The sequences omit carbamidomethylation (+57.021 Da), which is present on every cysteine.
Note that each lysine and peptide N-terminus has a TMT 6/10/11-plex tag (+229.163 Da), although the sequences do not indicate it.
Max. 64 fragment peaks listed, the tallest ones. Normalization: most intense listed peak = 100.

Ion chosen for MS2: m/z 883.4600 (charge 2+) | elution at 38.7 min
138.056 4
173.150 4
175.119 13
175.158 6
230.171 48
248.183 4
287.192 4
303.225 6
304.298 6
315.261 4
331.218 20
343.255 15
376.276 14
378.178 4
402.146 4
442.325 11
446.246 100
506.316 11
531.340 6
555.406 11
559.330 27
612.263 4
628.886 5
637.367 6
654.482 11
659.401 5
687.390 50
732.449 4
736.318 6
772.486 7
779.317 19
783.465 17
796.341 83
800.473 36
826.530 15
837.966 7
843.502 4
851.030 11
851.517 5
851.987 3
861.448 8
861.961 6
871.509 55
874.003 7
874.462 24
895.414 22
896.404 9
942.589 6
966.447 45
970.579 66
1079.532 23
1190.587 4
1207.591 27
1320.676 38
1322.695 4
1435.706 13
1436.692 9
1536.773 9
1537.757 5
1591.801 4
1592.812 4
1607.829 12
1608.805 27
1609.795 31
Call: TDIQIAVPSGCYGR
Est. probability: 99%
Also possible: n/a
PTMs: only the fixed ones | Elemental formula: C73[13C]4H125N20[15N]O24S | Explained intensity: 69% | Backbone bonds with an ion: 9 of 13 | Neutral mass: 1764.905 Da
Annotation:
m/z 175.12: y1
m/z 230.17: intact tag
m/z 303.23: a1
m/z 331.22: b1
m/z 378.18: y3-NH3
m/z 402.15: internal PSGC
m/z 446.25: b2
m/z 531.34: a3
m/z 559.33: b3
m/z 612.26: y5
m/z 687.39: b4
m/z 779.32: y7-NH3
m/z 796.34: y7
m/z 800.47: b5
m/z 871.51: b6
m/z 874.46: prec-H2O++
m/z 895.41: y8
m/z 942.59: a7
m/z 966.45: y9
m/z 970.58: b7
m/z 1079.53: y10
m/z 1207.59: y11
m/z 1320.68: y12
m/z 1435.71: y13
m/z 1591.80: b13
m/z 1592.81: b13 iso1

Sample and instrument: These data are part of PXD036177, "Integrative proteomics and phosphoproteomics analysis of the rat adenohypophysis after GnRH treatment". The sample was taken from Rattus norvegicus. Experimental condition: material: adenohypophysis; multiplexed conditions: negative control and GnRH (gonadorelin) treated. The digestion used trypsin. Fragmentation was carried out by HCD, with Q Exactive HF as the instrument.